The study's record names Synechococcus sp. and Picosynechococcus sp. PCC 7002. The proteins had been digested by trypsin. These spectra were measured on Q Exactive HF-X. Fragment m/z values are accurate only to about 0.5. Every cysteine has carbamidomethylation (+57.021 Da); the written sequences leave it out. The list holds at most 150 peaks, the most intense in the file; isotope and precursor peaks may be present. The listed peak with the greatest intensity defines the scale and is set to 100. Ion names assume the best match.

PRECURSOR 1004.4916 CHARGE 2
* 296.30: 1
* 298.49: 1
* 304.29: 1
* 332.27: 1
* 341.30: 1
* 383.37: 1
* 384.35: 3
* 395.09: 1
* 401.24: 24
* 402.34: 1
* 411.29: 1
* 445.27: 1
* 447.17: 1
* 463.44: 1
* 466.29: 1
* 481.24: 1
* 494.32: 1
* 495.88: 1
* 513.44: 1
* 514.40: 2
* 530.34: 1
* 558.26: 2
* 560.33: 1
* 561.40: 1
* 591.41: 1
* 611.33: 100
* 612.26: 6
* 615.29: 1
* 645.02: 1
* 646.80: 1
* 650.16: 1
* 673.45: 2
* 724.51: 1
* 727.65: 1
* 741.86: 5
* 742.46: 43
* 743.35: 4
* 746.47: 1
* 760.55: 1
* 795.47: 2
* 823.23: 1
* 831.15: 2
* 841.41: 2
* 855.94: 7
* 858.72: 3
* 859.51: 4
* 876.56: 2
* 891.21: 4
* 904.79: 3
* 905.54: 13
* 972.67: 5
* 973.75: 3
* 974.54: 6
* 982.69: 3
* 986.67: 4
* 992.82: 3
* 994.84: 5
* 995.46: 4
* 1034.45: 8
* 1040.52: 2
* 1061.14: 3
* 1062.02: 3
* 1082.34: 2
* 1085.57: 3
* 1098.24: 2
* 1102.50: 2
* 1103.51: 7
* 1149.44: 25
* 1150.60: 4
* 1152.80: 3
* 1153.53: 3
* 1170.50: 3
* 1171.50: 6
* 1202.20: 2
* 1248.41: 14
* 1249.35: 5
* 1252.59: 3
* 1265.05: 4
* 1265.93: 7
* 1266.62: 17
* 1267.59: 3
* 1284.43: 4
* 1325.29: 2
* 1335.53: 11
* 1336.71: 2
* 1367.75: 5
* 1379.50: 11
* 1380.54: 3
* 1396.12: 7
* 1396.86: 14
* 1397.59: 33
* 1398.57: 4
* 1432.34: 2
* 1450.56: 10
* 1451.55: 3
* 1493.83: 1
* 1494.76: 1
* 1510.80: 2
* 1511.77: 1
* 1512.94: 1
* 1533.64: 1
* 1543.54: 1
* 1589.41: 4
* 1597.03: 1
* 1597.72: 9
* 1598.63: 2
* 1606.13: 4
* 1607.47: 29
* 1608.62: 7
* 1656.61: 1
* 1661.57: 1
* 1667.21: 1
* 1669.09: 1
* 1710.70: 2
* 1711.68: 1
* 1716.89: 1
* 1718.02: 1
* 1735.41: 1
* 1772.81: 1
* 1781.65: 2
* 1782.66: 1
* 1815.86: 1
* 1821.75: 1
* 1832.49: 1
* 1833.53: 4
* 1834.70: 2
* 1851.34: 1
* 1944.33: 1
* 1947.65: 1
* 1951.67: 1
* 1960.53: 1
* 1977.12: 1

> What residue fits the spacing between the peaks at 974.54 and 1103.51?
The spacing comes out at 128.97. That corresponds to glutamate (E), residue mass 129.04.

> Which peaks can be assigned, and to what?
401.24 is y(3), 402.34 is y(3) iso1, 514.40 is y(4), 611.33 is y(5), 612.26 is y(5) iso1, 673.45 is b(6), 742.46 is y(6), 743.35 is y(6) iso1, 855.94 is y(14)²⁺, 859.51 is b(8), 905.54 is y(7), 974.54 is b(9), 995.46 is precursor-H2O²⁺, 1034.45 is y(8), 1085.57 is b(10)-H2O, 1103.51 is b(10), 1149.44 is y(9), 1150.60 is y(9) iso1, 1248.41 is y(10), 1249.35 is y(10) iso1, 1266.62 is b(11), 1267.59 is b(11) iso1, 1335.53 is y(11), 1336.71 is y(11) iso1, 1379.50 is b(12)-H2O, 1380.54 is b(12)-H2O iso1, 1397.59 is b(12), 1398.57 is b(12) iso1, 1450.56 is y(12), 1451.55 is y(12) iso1, 1597.72 is y(13), 1598.63 is y(13) iso1, 1607.47 is b(14), 1608.62 is b(14) iso1, 1710.70 is y(14), 1711.68 is y(14) iso1

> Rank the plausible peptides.
ILALM(ox)DSVDEYMPLPER (0.99)